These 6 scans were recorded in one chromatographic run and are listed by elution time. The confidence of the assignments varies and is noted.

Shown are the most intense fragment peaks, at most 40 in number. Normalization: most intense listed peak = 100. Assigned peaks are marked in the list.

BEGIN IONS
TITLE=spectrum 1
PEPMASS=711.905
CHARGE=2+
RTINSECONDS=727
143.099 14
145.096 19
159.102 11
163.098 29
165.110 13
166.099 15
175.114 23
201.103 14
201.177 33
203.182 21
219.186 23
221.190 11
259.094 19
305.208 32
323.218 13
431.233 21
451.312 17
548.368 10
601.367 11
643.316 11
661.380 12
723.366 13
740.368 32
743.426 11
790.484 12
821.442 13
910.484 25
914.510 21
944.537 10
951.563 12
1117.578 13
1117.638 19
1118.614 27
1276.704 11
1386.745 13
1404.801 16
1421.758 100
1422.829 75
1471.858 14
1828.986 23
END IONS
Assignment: not identified

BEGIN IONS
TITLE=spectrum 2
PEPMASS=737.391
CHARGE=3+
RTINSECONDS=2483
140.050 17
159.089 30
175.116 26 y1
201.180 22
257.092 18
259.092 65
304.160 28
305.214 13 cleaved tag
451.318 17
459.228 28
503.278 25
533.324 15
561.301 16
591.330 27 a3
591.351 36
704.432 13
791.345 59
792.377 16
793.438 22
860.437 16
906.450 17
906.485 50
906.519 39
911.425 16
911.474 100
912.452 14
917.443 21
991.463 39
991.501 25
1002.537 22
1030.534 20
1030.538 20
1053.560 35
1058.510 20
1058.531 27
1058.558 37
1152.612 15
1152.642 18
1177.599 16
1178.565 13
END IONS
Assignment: [+304.2054]-ANEGEGSSIRSTTRTPSR
P(correct): 0.25
Alternative assignments: [+304.2054]-EDFQSFYMFIFK[+304.2054] (0.20)
Different peptides fit this precursor.

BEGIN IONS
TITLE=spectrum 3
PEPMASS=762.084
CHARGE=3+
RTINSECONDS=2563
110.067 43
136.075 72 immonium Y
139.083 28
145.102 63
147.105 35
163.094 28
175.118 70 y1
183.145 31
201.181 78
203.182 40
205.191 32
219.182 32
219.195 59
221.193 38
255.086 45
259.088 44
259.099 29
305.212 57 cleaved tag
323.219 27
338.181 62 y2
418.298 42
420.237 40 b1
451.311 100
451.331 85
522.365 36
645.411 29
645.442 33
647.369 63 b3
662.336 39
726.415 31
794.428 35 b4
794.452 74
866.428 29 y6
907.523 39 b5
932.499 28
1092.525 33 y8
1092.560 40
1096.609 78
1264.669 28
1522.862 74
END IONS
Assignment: [+304.2054]-DVQFLLTAPEIYHDYR
P(correct): 0.80

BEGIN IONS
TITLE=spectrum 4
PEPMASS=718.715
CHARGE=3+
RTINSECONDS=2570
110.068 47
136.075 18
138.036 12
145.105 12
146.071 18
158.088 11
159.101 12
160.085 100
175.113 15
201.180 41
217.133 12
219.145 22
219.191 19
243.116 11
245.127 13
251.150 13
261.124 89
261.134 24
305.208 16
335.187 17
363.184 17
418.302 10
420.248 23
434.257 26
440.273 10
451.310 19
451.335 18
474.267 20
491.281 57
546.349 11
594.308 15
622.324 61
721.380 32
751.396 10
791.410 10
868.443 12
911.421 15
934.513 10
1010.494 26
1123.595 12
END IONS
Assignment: unassigned

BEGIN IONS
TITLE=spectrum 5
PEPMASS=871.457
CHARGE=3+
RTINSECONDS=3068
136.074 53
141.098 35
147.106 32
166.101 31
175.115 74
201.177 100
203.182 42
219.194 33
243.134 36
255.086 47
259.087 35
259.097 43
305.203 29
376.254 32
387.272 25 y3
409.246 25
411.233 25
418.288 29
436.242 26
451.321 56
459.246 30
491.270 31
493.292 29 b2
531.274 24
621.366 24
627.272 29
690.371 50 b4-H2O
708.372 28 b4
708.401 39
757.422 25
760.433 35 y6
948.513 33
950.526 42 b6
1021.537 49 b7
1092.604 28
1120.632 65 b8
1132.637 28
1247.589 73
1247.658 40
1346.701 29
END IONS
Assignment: [+304.2054]-TSQSLEAVFVNSGNNPFELVR
P(correct): 0.90

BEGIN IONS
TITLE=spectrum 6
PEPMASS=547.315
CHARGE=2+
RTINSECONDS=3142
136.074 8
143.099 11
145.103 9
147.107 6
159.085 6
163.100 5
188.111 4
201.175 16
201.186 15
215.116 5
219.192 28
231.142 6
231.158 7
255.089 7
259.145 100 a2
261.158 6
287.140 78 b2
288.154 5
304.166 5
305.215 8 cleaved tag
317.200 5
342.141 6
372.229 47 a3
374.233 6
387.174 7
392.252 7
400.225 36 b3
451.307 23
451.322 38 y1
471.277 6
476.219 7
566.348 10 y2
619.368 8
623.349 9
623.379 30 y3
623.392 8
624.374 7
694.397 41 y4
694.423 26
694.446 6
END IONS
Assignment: [+42.0106]-MLLAGDK[+304.2054]
P(correct): 0.60

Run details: The analysed material came from Arachis hypogaea. The sample: run type: fraction series; material: shell; extract: high-pH reversed-phase peptide fraction; itraq channels: mixed treatment conditions. The digest was prepared with trypsin. Data were collected on TripleTOF 5600.